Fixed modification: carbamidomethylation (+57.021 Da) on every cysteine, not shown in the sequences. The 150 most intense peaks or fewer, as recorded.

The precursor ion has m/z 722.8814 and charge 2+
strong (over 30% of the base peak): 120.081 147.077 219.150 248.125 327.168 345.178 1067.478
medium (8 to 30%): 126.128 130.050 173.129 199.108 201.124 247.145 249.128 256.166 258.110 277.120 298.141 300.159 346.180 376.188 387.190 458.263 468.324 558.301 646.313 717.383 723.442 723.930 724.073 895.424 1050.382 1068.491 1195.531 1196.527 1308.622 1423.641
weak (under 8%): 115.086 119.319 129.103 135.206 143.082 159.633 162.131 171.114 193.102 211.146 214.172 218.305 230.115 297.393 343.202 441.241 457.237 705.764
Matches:
1. AALSTSDVIELPTQ (99%)
Modified residues: none; Formula: C62H105N15O24; Explained intensity: 49%; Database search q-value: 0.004; Specificity: one end was not made by the enzyme
Identified fragments: 345.178 y3; 147.077 y1; 248.125 y2; 327.168 y3-H2O; 199.108 int. PT; 201.124 int. LS; 130.050 y1-NH3; 346.180 y3 isotope; 458.263 y4; 646.313 b7; 249.128 y2 isotope; 256.166 b3; 173.129 int. LS-CO; 211.146 int. LP; 171.114 int. PT-CO; 441.241 y4-NH3; 343.202 b4; 230.115 y2-H2O; 143.082 b2; 115.086 a2

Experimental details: The specimen is from Arabidopsis thaliana. Recorded for this sample: genotype: PRR9:PRR9-GFP transgenic; material: seedlings; treatment: blue light 40 µmol m-2 s-1; time: 5 h blue light from ZT0 (ZT5); medium: MS medium with 3% sucrose; extract: GFP-Trap immunoprecipitation of PRR9-GFP, on-bead trypsin digest. Digestion: trypsin. Instrument: Orbitrap Fusion Lumos (fragmentation by HCD).